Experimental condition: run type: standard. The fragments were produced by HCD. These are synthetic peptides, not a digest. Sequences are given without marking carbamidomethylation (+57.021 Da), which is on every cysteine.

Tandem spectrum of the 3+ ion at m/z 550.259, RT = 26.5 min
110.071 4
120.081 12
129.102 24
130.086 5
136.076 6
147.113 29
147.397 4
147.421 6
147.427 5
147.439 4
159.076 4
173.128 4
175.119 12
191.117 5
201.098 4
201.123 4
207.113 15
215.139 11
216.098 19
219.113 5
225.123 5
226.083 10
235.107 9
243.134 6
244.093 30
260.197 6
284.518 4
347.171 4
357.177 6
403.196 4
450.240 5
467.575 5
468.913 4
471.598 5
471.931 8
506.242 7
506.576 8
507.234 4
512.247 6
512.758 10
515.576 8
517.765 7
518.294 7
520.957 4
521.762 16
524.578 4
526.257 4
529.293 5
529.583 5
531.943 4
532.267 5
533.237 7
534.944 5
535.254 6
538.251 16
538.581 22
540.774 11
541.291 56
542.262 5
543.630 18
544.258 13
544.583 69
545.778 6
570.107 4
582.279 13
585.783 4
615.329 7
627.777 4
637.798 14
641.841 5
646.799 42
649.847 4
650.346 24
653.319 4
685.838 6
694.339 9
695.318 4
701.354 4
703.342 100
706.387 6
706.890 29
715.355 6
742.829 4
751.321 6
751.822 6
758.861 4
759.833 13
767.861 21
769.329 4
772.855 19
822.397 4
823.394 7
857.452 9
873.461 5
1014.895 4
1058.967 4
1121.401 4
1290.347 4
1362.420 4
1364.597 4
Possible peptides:
1. NEIEEKMSHFQEK [0.99]
Modified residues: none
Formula: C70H109N19O25S
Monoisotopic mass: 1647.7563 Da
Explained intensity: 42%
Bonds covered: 5 of 12
Identified fragments: y11++ at 703.342 | p-NH3+++ at 544.583 | y10++ at 646.799 | b2 at 244.093 | y1 at 147.113 | y1-H2O at 129.102 | y12++ at 767.861 | a2 at 216.098 | y10-H2O++ at 637.798 | p-H2O+++ at 544.258 | y9++ at 582.279 | immonium F at 120.081 | b2-H2O at 226.083 | y11-H2O++ at 694.339 | y12+++ at 512.247 | b3 at 357.177 | y1-NH3 at 130.086 | y12-H2O++ at 758.861 | b12-H2O++ at 742.829 | immonium H at 110.071